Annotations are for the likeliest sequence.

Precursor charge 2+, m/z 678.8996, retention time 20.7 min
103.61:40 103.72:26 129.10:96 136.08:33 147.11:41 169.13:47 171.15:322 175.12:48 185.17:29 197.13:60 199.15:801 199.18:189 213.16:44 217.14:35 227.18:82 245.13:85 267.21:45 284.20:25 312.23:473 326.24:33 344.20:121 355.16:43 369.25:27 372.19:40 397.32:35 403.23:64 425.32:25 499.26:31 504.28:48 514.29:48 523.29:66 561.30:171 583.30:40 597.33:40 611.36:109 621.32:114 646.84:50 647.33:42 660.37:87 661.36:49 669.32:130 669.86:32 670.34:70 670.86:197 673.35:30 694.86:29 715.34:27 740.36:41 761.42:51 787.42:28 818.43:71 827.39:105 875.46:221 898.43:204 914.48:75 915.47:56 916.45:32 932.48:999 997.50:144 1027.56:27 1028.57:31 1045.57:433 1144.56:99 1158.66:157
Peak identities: {"y1": 147.11, "y4": 403.23, "y5": 504.28, "y6": 561.30, "y7": 660.37, "y8": 761.42, "y9": 818.43, "y10": 875.46, "y11": 932.48, "y12": 1045.57, "y12++": 523.29, "y13": 1158.66, "b2": 199.15, "b3": 312.23, "b4": 425.32, "y1-H2O": 129.10, "y11-H2O": 914.48, "y11-NH3": 915.47, "y12-H2O": 1027.56, "a2": 171.15, "a4": 397.32, "VI-CO internal": 185.17, "II-CO internal": 199.18, "VI internal": 213.16, "II internal": 227.18, "IIG internal": 284.20, "VII internal": 326.24, "VGTN internal": 372.19, "y12-H2O 13C": 1028.57}
What it could be:
  VVIIGGGTVGTNAAK - almost certain
Formula: C59H105N17O19
Monoisotopic mass: 1355.7773 Da
Mass error: +5.4 ppm
Intensity explained: 68%
Bonds covered: 11 of 14
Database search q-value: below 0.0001
Neutral mass: 1355.785 Da
Order taken from the database: N12-A14

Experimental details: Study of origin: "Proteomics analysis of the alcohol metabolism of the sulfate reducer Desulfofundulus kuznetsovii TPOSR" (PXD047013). Species: Desulfofundulus sp. TPOSR. Conditions of this sample: strain: TPOSR (DSM 110707); genome: GCF_011393055.1; material: cells; treatment: lactate (20 mM) as electron donor; time: mid-exponential phase. Cleavage enzyme: trypsin. MS/MS on Orbitrap Exploris 480, fragmentation by HCD.